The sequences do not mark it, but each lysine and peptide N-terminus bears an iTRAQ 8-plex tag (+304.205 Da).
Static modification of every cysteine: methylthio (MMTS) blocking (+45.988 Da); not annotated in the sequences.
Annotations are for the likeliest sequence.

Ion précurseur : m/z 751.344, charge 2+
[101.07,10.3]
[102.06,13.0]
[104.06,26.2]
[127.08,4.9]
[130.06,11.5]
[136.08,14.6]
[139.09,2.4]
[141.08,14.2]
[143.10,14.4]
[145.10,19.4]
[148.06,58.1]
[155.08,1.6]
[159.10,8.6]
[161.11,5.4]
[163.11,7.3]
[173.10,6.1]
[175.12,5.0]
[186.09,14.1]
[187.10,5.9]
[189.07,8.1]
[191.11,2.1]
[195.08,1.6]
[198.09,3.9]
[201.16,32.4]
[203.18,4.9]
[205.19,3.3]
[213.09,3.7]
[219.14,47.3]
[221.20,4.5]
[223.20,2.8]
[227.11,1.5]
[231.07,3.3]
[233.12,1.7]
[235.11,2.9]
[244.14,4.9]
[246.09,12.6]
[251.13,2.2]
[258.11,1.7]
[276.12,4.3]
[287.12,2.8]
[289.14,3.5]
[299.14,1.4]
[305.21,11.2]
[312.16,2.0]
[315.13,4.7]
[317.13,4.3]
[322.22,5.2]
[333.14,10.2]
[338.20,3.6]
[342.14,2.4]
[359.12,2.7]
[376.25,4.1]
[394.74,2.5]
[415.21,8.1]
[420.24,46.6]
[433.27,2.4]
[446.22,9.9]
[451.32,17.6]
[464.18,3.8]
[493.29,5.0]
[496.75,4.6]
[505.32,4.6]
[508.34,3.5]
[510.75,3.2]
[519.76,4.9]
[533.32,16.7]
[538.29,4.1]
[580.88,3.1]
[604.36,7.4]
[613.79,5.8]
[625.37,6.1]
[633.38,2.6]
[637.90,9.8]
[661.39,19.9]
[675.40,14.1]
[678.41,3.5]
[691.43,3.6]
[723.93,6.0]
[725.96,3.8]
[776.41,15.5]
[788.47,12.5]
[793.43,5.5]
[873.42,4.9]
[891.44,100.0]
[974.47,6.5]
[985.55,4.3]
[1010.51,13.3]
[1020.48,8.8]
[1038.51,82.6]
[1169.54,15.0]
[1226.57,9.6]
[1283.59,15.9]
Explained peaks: 148.06 (y1+); 276.12 (y3+); 333.14 (y4+); 464.18 (y5+); 420.24 (b1+); 533.32 (b2+); 661.39 (b3+); 776.41 (b4+); 891.44 (b5+); 1038.51 (b6+); 1169.54 (b7+); 1226.57 (b8+); 1283.59 (b9+); 258.11 (y3-H2O+); 315.13 (y4-H2O+); 873.42 (b5-H2O+); 1020.48 (b6-H2O+); 633.38 (a3+); 1010.51 (a6+); 246.09 (internal MGG); 317.13 (internal MGGA); 359.12 (internal QDD); 104.06 (imm M); 305.21 (intact tag)
Likeliest peptide: DLQDDFMGGAE
Chance of being right: 0.99
Mods: only the fixed ones
Formula: C56[13C]7H96N15[15N]O24S
Calculated mass: 1500.6709 Da
Cleavage: one end was not made by the enzyme
Order taken from the database: none

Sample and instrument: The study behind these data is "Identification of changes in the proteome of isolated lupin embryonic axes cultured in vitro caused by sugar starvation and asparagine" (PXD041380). Organisms in this study: Lupinus albus and Lupinus mutabilis. The study asks how sugar starvation and asparagine feeding change the proteome of lupin embryonic axes, with a focus on lipid breakdown, peroxisomes and autophagy. Embryonic axes of white lupin and Andean lupin were isolated from imbibed seeds and cultured for 96 h in the dark on Heller medium with or without 60 mM sucrose, each with or without 35 mM asparagine. Proteins were compared by multiplexed iTRAQ labelling in three independent experiments. Recorded for this sample: material: embryonic axes; time: 96 h in vitro culture; medium: Heller medium. Protein digestion was performed with trypsin. Spectra were acquired on Q Exactive.